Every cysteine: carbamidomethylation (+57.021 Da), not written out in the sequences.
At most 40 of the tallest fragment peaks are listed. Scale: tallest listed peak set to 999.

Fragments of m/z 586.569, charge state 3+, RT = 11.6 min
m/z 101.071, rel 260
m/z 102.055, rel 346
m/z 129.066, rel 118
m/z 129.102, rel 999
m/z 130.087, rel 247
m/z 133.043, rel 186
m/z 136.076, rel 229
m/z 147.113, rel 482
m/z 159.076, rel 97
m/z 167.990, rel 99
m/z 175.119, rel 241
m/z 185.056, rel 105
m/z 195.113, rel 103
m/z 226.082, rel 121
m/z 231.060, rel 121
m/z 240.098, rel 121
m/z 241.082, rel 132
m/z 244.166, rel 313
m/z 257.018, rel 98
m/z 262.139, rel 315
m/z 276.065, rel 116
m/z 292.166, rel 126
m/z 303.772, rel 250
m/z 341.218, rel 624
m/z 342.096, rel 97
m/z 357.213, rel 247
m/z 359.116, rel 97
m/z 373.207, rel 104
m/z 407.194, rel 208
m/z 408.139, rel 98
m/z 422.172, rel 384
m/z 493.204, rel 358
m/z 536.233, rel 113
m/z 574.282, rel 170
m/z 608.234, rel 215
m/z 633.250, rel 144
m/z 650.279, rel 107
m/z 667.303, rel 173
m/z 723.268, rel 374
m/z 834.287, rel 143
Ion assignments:
y1 +K	147.113
y2 +D	262.139
y3 +C	422.172
y4 +A	493.204
y5 +D	608.234
y6 +D	723.268
b2 +KY	292.166
b3 +D	407.194
b4 +E	536.233
b5 +N	650.279
b10^2	633.250
y1-H2O	129.102
y1-NH3	130.087
y7-NH3	834.287
internal-YDE	408.139
immonium Q	101.071
immonium E	102.055
immonium C(cam)	133.043
immonium Y	136.076
Proposed peptides:
1. KYDENQEQDDACDK (confidence 0.99)
PTMs: only the fixed ones; Formula: C69H104N20O32S; Calculated monoisotopic mass: 1756.6846 Da; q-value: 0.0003; Protein match: Kinesin light chain (Klc, P46824); Position in protein: 131-144; Protein's organism: Drosophila melanogaster; Observed mass: 1756.685 Da; Order not shown by the fragments: K1-Y2, Q6-Q8

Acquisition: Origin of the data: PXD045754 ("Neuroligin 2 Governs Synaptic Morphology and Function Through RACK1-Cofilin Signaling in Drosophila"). Sample species: Drosophila melanogaster. Digest: trypsin. Tandem mass spectra were obtained on Q Exactive by means of HCD fragmentation.